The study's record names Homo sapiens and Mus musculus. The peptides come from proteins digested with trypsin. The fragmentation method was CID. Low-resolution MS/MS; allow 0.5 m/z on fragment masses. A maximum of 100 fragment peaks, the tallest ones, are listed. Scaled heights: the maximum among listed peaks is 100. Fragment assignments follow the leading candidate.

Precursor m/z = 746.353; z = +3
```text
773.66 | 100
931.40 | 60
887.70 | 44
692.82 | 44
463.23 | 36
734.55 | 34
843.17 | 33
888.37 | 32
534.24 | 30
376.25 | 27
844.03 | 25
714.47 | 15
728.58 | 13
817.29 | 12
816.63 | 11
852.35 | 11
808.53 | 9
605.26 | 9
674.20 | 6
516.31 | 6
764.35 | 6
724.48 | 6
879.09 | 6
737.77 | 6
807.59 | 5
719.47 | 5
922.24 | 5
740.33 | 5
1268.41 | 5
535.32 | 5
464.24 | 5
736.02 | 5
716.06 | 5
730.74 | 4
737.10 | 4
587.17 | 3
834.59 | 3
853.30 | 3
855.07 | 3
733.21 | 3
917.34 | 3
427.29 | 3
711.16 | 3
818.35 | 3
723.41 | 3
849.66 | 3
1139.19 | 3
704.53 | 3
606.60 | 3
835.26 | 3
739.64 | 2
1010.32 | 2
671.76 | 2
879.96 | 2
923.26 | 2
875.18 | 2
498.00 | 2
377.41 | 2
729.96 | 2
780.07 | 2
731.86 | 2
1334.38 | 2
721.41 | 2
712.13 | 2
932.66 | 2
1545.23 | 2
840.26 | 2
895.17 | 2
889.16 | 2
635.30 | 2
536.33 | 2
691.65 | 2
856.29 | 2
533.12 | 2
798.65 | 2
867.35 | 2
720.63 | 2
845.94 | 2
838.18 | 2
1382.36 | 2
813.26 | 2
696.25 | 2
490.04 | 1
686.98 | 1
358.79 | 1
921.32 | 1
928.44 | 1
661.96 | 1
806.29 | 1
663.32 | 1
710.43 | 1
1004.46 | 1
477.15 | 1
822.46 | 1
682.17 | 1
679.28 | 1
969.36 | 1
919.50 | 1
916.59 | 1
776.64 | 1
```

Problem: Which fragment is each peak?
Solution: 376.25 y1 +K(+229.16), 463.23 y2 +S, 534.24 y3 +A, 605.26 y4 +A, 671.76 y10^2, 464.24 b2 +(+229.16)-SF, 1010.32 b7, 1268.41 b9 +EE, 773.66 b11^2 +NY, 817.29 b12^2 +S, 888.37 b14^2 +AA, 931.40 b15^2 +S, 516.31 y3-H2O, 764.35 b11-H2O^2, 852.35 b13^2 or y13^2, 377.41 y1 M+1

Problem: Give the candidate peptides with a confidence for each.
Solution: (+229.16)-SFANMDDEENYSAASK(+229.16) [very high]